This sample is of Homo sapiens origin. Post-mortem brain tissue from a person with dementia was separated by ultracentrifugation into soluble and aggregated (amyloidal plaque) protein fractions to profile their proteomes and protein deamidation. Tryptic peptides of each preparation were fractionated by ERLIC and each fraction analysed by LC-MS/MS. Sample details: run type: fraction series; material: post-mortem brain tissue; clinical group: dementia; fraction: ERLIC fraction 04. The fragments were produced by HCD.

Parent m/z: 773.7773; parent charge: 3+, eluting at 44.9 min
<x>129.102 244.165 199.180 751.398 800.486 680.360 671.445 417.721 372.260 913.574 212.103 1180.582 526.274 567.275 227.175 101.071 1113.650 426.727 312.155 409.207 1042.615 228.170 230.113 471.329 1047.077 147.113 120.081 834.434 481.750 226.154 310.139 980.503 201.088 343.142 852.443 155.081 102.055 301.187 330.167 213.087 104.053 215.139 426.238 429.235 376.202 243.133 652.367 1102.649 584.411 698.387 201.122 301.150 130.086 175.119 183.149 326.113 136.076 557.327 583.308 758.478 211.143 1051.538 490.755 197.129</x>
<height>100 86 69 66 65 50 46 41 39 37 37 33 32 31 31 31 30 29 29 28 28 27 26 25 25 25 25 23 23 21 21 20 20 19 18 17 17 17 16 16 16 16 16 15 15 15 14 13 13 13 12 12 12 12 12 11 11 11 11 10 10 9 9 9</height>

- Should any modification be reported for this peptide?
  None to report.

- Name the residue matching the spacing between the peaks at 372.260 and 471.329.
  That is a gap of 99.069, so it matches valine (V) (residue mass 99.068).

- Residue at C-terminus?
  Lysine (K).

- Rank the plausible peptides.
  * LLPPDVSALATQAEIESIVKPK (firm)

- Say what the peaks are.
  147.11	y1
244.17	y2
372.26	y3
471.33	y4
584.41	y5
671.45	y6
800.49	y7
913.57	y8
1042.62	y9
1113.65	y10
557.33	y10^2
1047.08	y20^2
698.39	y20^3
227.18	b2
129.10	y1-H2O
130.09	y1-NH3
226.15	y2-H2O
199.18	a2
301.15	int ATQ
310.14	int PPD
312.16	int PDV
330.17	int IES
409.21	int PPDV
429.24	int ESIV
567.28	int PPDVSA
583.31	int PDVSAL
101.07	imm Q
102.06	imm E